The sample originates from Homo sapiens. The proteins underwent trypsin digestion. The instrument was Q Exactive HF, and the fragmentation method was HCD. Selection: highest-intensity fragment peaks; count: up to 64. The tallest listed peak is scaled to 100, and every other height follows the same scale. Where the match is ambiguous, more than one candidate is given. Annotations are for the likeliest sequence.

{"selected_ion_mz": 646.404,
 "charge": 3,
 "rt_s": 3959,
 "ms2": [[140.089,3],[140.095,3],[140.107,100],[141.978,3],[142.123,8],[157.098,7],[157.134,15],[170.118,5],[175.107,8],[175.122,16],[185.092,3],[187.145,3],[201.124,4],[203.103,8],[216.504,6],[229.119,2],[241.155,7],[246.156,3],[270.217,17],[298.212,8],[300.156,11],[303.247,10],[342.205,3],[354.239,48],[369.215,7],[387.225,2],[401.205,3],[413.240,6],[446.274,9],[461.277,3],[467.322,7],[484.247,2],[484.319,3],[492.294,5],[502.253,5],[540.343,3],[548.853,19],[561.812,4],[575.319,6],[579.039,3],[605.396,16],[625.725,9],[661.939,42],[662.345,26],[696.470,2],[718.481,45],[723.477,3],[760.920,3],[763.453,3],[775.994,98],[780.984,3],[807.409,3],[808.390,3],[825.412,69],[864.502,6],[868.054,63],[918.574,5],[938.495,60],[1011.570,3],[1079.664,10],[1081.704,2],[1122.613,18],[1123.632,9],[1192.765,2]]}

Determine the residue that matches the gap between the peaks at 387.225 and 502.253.
It works out to 115.028, which fits aspartate (D) (residue mass 115.027).

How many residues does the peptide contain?
It has 16 residues.

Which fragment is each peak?
y1 at 175.12; y6 at 696.47; y9^2 at 548.85; y10^2 at 605.40; y11^2 at 661.94; y12^2 at 718.48; y13^2 at 775.99; y14^2 at 868.05; y14^3 at 579.04; y15^2 at 918.57; b2 at 203.10; b3 at 387.23; b4 at 502.25; y9-17 at 1079.66; y9-17^2 at 540.34; y10-17 at 1192.77; b2-18 at 185.09; b3-18 at 369.22; b4-18 at 484.25; a2 at 175.11; int(DI-28) at 201.12; int(DI) at 229.12; int(K(prop)D) at 300.16; int(DII) at 342.21; int(TK(prop)D) at 401.21; int(K(prop)DI) at 413.24

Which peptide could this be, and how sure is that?
TTK(prop)DIILPFRVIPLVR [90%]